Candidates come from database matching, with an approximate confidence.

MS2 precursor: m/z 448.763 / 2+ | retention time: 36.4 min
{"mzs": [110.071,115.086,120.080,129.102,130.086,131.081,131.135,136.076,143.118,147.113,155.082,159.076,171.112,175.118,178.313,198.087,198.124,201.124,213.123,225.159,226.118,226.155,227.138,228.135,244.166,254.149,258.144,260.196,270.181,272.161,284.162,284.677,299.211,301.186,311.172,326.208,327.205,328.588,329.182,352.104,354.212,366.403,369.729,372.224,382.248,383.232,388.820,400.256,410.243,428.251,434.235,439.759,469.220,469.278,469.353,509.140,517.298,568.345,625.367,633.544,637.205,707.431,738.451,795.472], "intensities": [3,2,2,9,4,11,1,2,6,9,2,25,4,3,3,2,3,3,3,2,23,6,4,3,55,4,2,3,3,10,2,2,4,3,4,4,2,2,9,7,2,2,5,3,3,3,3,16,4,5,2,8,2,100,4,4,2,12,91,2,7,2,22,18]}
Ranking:
  TGLGVPQPK (0.99)
PTMs: none; Molecular formula: C40H69N11O12; Explained intensity: 85%; Cleavages seen: 8 of 8; Precursor neutral mass: 895.511 Da; Stretches of unproven order: none
Interpreted peaks: 129.102 is y1-H2O, 130.086 is y1-NH3, 131.081 is a2, 143.118 is int GL-CO, 147.113 is y1, 159.076 is b2, 171.112 is int GL, 198.124 is int PQ-CO, 226.118 is int PQ, 226.155 is y2-H2O, 227.138 is y2-NH3, 228.135 is int GLG, 244.166 is y2, 254.149 is b3-H2O, 270.181 is int LGV, 272.161 is b3, 284.677 is y5++, 301.186 is a4, 311.172 is b4-H2O, 327.205 is int GLGV, 329.182 is b4, 354.212 is y3-H2O, 369.729 is y7++, 372.224 is y3, 400.256 is a5, 410.243 is b5-H2O, 428.251 is b5, 439.759 is parent-H2O++, 469.278 is y4, 568.345 is y5, 625.367 is y6, 738.451 is y7, 795.472 is y8

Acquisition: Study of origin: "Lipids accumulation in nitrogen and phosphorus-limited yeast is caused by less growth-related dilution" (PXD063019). Species in the dataset: Yarrowia lipolytica and Rhodotorula toruloides. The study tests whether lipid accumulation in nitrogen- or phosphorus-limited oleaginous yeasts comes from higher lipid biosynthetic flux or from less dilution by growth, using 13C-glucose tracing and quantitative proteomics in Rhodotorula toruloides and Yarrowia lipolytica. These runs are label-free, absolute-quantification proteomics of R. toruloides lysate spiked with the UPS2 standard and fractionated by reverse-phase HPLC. Sample conditions: strain: IFO0880; material: cells; method: label-free data-dependent acquisition, Orbitrap Fusion Lumos. Proteolytic enzyme: trypsin. The fragments were produced by HCD.